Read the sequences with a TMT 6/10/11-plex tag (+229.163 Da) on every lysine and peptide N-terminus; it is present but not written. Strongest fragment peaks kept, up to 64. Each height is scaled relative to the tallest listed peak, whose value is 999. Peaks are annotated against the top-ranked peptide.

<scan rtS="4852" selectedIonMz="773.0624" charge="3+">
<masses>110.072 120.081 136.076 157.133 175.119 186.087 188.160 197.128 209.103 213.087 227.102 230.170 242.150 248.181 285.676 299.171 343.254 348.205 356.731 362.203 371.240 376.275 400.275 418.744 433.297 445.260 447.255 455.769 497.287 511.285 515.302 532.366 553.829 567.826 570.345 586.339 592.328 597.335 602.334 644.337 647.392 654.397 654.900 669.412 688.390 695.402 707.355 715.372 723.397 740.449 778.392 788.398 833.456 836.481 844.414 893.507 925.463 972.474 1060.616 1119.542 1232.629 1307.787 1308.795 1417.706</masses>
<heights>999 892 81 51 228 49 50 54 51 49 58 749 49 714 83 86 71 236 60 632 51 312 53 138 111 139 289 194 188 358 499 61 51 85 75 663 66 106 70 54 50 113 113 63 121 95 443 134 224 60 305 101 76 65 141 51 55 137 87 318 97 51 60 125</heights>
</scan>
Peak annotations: 175.119 [y1], 400.275 [b2], 515.302 [b3], 586.339 [b4], 723.397 [b5], 362.203 [b5++], 836.481 [b6], 418.744 [b6++], 893.507 [b7], 447.255 [b7++], 511.285 [b8++], 567.826 [b9++], 644.337 [y6-CH4SO], 715.372 [y7-CH4SO], 844.414 [y8-CH4SO], 972.474 [y9-CH4SO], 1119.542 [y10-CH4SO], 1232.629 [y11-CH4SO], 1417.706 [y13-CH4SO], 497.287 [b3-H2O], 695.402 [a5], 186.087 [int(GQ)], 209.103 [int(AH)], 242.150 [int(QI)], 299.171 [int(LGQ)], 110.072 [imm(H)], 120.081 [imm(F)], 230.170 [whole tag]
Match: GLDAHLGQIFQEAEGM[Oxidation]VTR (confidence 0.98)
Modified residues: oxidation on M16
Precursor error: -3.5 ppm
Protein: Spectrin beta chain (SPTB, A0A3Q2HTV6)
Location: 688-706

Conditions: Sample from Equus caballus. The study asks which molecular changes drive myofibrillar myopathy (MFM) in Warmblood horses. Gluteus medius biopsies from 5 MFM and 4 control Warmblood horses were profiled by TMT10 quantitative proteomics alongside a separate mRNA-seq dataset. Sample conditions: strain: Warmblood; material: gluteus medius muscle; mixed groups: myofibrillar myopathy and control horses in one TMT10 set; extract: RIPA buffer protein extract, tryptic peptides. Digestion was done with trypsin. The data come from Q Exactive HF.